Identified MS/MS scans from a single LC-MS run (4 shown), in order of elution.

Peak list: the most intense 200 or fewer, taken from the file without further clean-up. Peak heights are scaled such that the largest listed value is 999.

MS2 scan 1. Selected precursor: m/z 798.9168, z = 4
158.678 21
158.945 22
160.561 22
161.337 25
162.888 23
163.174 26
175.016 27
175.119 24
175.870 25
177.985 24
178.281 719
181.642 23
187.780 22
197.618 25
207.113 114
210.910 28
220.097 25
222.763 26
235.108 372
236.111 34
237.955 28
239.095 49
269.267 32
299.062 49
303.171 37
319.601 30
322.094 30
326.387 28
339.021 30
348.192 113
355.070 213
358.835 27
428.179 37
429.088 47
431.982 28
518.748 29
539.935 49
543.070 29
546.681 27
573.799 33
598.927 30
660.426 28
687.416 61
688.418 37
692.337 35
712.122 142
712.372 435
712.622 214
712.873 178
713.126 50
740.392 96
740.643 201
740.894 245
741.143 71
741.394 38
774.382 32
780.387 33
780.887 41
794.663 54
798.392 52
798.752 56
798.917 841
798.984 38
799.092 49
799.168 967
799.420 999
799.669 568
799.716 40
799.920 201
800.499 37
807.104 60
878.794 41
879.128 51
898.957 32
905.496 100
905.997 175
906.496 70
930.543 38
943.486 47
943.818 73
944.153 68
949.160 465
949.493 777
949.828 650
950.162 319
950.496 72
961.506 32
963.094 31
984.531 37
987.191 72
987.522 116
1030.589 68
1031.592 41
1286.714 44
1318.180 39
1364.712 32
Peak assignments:
175.119: y1+
687.416: y6+
1030.589: y9+
1286.714: y12+
905.496: y18++
878.794: y25+++
949.160: y27+++
712.122: y27++++
740.392: y28++++
235.108: b2+
348.192: b3+
692.337: b12++
207.113: a2+
794.663: precursor-NH3++++
798.917: precursor++++
428.179: internal PNSE
236.111: b2+ isotope
688.418: y6+ isotope
712.372: y27++++ isotope
712.622: y27++++ 2nd isotope
712.873: y27++++ 3rd isotope
740.643: y28++++ isotope
740.894: y28++++ 2nd isotope
741.143: y28++++ 3rd isotope
799.168: precursor++++ isotope
799.420: precursor++++ 2nd isotope
799.669: precursor++++ 3rd isotope
879.128: y25+++ isotope
905.997: y18++ isotope
906.496: y18++ 2nd isotope
949.493: y27+++ isotope
949.828: y27+++ 2nd isotope
950.162: y27+++ 3rd isotope
1031.592: y9+ isotope
Candidate: YALPNSEVMIHQPLGGAQGQATEIEIAAKR
Confidence in the match: 0.90

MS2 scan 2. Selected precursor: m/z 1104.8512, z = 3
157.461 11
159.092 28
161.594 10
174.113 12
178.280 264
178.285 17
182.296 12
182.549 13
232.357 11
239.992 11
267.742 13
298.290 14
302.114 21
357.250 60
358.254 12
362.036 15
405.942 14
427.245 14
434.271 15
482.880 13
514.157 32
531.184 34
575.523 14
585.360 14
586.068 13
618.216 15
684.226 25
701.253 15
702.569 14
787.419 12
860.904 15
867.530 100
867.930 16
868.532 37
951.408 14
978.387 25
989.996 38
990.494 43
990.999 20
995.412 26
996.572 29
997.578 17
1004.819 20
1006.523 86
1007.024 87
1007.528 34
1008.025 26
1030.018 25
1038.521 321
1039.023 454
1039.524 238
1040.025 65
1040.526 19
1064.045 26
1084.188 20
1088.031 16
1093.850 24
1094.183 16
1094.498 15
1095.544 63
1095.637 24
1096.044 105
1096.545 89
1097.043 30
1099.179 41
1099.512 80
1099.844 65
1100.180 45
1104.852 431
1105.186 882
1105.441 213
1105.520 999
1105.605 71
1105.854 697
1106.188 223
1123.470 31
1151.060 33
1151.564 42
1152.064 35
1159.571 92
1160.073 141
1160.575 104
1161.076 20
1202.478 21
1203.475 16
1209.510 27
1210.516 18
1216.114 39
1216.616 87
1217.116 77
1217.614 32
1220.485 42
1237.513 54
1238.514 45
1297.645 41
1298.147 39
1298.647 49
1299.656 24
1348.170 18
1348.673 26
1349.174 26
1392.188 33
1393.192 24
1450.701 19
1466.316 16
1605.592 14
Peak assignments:
357.250: y3+
585.360: y5+
867.530: y8+
434.271: y8++
996.572: y9+
1095.637: y10+
867.930: y15++
989.996: y17++
1038.521: y18++
1095.544: y19++
1159.571: y20++
1216.114: y21++
1297.645: y22++
1348.170: y23++
302.114: b2+
531.184: b4+
618.216: b5+
995.412: b8+
1123.470: b9+
1237.513: b10+
1006.523: y18-CH4SO++
1030.018: y18-NH3++
1151.060: y20-NH3++
514.157: b4-NH3+
701.253: b6-H2O+
978.387: b8-NH3+
1220.485: b10-NH3+
1209.510: a10+
1099.179: precursor-NH3+++
1104.852: precursor+++
159.092: imm. W
358.254: y3+ isotope
868.532: y8+ isotope
990.494: y17++ isotope
990.999: y17++ 2nd isotope
997.578: y9+ isotope
1007.024: y18-CH4SO++ isotope
1007.528: y18-CH4SO++ 2nd isotope
1008.025: y18-CH4SO++ 3rd isotope
1039.023: y18++ isotope
1039.524: y18++ 2nd isotope
1040.025: y18++ 3rd isotope
1096.044: y19++ isotope
1096.545: y19++ 2nd isotope
1097.043: y19++ 3rd isotope
1099.512: precursor-NH3+++ isotope
1099.844: precursor-NH3+++ 2nd isotope
1100.180: precursor-NH3+++ 3rd isotope
1105.186: precursor+++ isotope
1105.520: precursor+++ 2nd isotope
1105.854: precursor+++ 3rd isotope
1151.564: y20-NH3++ isotope
1152.064: y20-NH3++ 2nd isotope
1160.073: y20++ isotope
1160.575: y20++ 2nd isotope
1161.076: y20++ 3rd isotope
1210.516: a10+ isotope
1216.616: y21++ isotope
1217.116: y21++ 2nd isotope
1217.614: y21++ 3rd isotope
1238.514: b10+ isotope
1298.147: y22++ isotope
1298.647: y22++ 2nd isotope
1348.673: y23++ isotope
1349.174: y23++ 2nd isotope
Candidate: WDNDSTYIQNPPFFEEM(ox)SVEPGKVEPLK
Confidence in the match: 0.99

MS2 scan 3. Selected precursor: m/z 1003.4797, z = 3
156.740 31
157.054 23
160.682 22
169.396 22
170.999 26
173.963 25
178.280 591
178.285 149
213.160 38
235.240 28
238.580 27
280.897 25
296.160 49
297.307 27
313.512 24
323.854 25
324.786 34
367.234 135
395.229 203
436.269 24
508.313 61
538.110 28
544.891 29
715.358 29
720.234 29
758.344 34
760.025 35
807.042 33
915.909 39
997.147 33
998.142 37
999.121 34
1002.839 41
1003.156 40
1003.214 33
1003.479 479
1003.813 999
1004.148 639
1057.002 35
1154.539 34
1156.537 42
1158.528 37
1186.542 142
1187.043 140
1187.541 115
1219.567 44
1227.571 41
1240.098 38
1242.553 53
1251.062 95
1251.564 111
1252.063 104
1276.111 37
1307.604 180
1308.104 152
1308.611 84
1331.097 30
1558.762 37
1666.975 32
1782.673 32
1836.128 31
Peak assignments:
758.344: y6+
1156.537: y10+
1227.571: y11+
1057.002: y19++
1186.542: y22++
1251.062: y23++
1307.604: y24++
296.160: b3+
395.229: b4+
508.313: b5+
1154.539: y22-CH4SO++
1242.553: y23-NH3++
367.234: a4+
1003.479: precursor+++
1003.813: precursor+++ isotope
1004.148: precursor+++ 2nd isotope
1187.043: y22++ isotope
1187.541: y22++ 2nd isotope
1251.564: y23++ isotope
1252.063: y23++ 2nd isotope
1308.104: y24++ isotope
1308.611: y24++ 2nd isotope
Candidate: (pyro)-QALVIEGSDVLANHFGM(ox)APGMLTEHESR
Confidence in the match: 0.90

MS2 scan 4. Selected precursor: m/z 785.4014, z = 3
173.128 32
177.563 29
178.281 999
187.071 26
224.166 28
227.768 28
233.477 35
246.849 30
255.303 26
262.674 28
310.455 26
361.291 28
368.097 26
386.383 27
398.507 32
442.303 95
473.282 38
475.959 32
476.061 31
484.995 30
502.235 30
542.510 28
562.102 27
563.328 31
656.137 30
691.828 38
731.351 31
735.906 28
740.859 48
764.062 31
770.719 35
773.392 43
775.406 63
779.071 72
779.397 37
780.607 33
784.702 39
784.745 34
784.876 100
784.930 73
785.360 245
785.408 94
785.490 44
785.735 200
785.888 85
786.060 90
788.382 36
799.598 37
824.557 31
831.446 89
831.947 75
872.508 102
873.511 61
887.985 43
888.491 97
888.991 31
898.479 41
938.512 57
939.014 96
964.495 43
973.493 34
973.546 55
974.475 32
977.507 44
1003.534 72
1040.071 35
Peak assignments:
473.282: y4+
977.507: y8+
831.446: y14++
887.985: y15++
938.512: y16++
187.071: b2+
788.382: b7-H2O+
831.947: y14++ isotope
939.014: y16++ isotope
Candidate: EGYETLLNTDLKFELDNLAR
Confidence in the match: 0.90

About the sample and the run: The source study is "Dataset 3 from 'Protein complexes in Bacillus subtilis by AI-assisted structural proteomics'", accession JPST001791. Sample: Bacillus subtilis subsp. subtilis str. 168. Cells crosslinked in suspension with DSSO, lysed; soluble proteome fractionated by protein SEC into pools; tryptic digestion; crosslinked peptides enriched by SCX and separated by peptide SEC; Orbitrap Fusion Lumos or Q Exactive HF LC-MS/MS. The sample: strain: 168; material: cells, soluble proteome; treatment: in-cell crosslinking with DSSO; extract: crosslinked peptides enriched by cation exchange and size exclusion chromatography. For digestion, trypsin was used. The peptides were measured on Orbitrap Fusion Lumos.